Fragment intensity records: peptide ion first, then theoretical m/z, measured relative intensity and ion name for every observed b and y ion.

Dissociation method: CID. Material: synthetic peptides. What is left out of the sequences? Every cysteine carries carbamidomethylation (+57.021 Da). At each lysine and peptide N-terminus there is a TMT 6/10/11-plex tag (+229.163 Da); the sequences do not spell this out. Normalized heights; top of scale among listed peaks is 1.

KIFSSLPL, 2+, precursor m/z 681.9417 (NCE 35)
567.868 1.00 (b6(2+)); 511.326 0.35 (b5(2+)); 1134.729 0.27 (b6); 229.155 0.09 (y2); 467.810 0.04 (b4(2+));
616.394 0.04 (b7(2+)); 1021.645 0.04 (b5); 587.428 0.02 (b1); 663.371 0.01 (y6); 700.512 0.01 (b2);
847.581 0.01 (b3); 934.613 0.01 (b4)

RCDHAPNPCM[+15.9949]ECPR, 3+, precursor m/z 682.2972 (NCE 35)
661.329 1.00 (b3); 331.168 0.16 (b3(2+)); 435.216 0.05 (b5(2+)); 483.186 0.04 (y7(2+)); 869.425 0.04 (b5);
965.364 0.04 (y7); 540.764 0.03 (b7(2+)); 588.733 0.03 (y9(2+)); 589.290 0.03 (b8(2+)); 1384.556 0.03 (y11);
399.698 0.02 (b4(2+)); 624.252 0.02 (y10(2+)); 798.388 0.02 (b4); 966.478 0.02 (b6); 1176.459 0.02 (y9);
432.202 0.01 (y3); 692.781 0.01 (y11(2+)); 1177.573 0.01 (b8)

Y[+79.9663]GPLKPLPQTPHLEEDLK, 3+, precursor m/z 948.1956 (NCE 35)
768.417 1.00 (y11(2+)); 1209.668 0.84 (y8); 1177.614 0.76 (b16(2+)); 489.360 0.69 (y2); 873.485 0.64 (y13(2+));
862.472 0.58 (y5); 549.312 0.51 (b5(2+)); 376.276 0.50 (y1); 1307.753 0.49 (b7); 1097.616 0.46 (b5);
654.380 0.45 (b7(2+)); 817.460 0.39 (b10(2+)); 975.556 0.38 (y6); 1052.114 0.37 (y14(2+)); 733.429 0.32 (y4);
766.936 0.32 (b9(2+)); 1535.827 0.32 (y11); 740.358 0.31 (b4); 1112.615 0.29 (y7); 605.337 0.28 (y8(2+));
473.200 0.27 (b1); 1185.693 0.27 (y17(2+)); 934.515 0.23 (b12(2+)); 991.057 0.21 (b13(2+)); 1055.579 0.21 (b14(2+));
604.387 0.20 (y3); 865.986 0.20 (b11(2+)); 702.906 0.17 (b8(2+)); 824.959 0.17 (y12(2+)); 1310.715 0.17 (y9);
556.811 0.14 (y7(2+)); 1120.100 0.14 (b15(2+)); 530.221 0.12 (b2); 655.861 0.12 (y9(2+)); 1194.669 0.12 (b6);
1404.806 0.12 (b8); 1745.964 0.12 (y13); 1108.656 0.11 (y15(2+)); 1234.156 0.08 (b17(2+)); 1438.774 0.08 (y10);
627.274 0.03 (b3); 1532.864 0.03 (b9); 1648.911 0.03 (y12); 488.282 0.02 (y6(2+)); 1633.912 0.02 (b10);
367.218 0.01 (y4(2+))